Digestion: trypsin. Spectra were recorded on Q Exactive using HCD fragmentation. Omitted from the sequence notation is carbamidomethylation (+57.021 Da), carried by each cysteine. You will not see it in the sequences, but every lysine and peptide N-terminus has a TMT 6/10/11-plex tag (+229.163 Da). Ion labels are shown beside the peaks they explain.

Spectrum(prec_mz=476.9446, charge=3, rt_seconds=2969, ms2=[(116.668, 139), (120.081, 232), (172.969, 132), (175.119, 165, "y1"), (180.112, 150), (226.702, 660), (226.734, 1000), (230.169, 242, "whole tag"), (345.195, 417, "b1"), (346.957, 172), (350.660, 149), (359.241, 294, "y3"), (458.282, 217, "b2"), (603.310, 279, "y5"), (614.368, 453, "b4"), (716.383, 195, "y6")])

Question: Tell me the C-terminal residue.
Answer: It is arginine (R).

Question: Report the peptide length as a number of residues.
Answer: 11 amino acid residues.

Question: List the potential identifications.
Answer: DLVGVLEDAIR (firm, 99%)

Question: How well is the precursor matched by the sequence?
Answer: The error is -4.7 ppm relative to the theoretical m/z of 476.9468.

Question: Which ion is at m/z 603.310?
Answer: Ion y5 is the peak at m/z 603.310: the last 5 residues (EDAIR), charge 1+.

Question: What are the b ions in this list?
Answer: b1, b2 and b4.